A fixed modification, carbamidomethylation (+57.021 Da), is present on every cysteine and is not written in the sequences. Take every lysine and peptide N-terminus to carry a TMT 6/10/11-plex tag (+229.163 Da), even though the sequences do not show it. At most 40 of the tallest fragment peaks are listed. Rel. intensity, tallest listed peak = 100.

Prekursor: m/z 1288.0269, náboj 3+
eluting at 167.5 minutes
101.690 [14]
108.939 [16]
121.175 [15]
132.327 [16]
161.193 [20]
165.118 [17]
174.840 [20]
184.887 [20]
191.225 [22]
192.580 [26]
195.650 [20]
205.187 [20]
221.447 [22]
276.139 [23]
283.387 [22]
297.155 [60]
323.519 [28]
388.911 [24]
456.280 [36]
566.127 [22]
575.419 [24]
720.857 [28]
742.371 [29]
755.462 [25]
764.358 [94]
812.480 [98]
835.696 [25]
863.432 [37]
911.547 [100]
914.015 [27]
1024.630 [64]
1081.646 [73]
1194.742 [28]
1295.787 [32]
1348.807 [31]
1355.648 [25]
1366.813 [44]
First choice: QLGNLGVLGITAPAQYGGSGLGYLEQVLVMEEISR [fairly confident, 90%]
Modifications: only the fixed ones
Monoisotopic mass: 3861.0549 Da
Precursor error: +1.0 ppm
Explained intensity: 55%
Protein's organism: Felis catus
Order taken from the database: Q1-L5, P13-L28, M30-R35
Ion assignments: 297.155 [int PAQ], 755.462 [b5], 764.358 [y6], 812.480 [b6], 863.432 [y7], 911.547 [b7], 1024.630 [b8], 1081.646 [b9], 1194.742 [b10], 1295.787 [b11], 1348.807 [b12-H2O], 1366.813 [b12]

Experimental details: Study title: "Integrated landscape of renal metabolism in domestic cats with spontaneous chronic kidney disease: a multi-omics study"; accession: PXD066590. Taxon: Felis catus. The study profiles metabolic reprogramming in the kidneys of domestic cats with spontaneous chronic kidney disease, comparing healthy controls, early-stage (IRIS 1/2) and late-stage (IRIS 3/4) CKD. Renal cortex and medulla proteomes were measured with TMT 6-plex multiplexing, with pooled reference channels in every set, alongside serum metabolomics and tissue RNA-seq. Experimental condition: material: kidney cortex. The digest was prepared with trypsin. The instrument was Orbitrap Fusion Lumos.